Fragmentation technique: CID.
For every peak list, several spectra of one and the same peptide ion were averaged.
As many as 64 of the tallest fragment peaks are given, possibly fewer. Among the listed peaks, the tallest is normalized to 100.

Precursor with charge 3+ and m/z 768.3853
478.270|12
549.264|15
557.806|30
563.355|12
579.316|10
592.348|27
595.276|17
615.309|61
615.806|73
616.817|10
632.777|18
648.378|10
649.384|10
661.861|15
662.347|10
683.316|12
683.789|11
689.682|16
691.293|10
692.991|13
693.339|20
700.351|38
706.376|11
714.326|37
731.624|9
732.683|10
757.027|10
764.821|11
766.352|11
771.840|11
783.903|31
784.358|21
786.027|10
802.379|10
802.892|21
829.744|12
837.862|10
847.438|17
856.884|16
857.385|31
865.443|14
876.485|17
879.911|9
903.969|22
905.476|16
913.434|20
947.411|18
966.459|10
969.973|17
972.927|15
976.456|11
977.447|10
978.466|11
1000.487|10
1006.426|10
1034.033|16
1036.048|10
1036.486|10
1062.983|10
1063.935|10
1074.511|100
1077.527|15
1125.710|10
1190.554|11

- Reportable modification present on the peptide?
  The answer is no.

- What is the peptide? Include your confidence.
    GLGHLLGIDTHDPGGYPEGLER, almost certain

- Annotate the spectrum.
  b5 (478.270); b11 2+ (557.806); y11 2+ (595.276); b12 2+ (615.309); b12 2+ M+1 (615.806); b7 (648.378); y6-NH3 (683.316); y6 (700.351); y13 2+ (714.326); y14 2+ (771.840); b16 2+ (802.379); y16 2+ (856.884); y16 2+ M+1 (857.385); b9 (876.485); y17 2+ (913.434); y18 2+ (969.973); y9 (977.447); y9 M+1 (978.466); b20 2+ (1000.487); y10 (1074.511)

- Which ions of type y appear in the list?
  y6, y9, y10, y11, y13, y14, y16, y17 and y18.

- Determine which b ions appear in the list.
  b5, b7, b9, b11, b12, b16 and b20.

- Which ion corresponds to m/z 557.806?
  It is b11 2+ at m/z 557.806: the first 11 residues (GLGHLLGIDTH), charge 2+.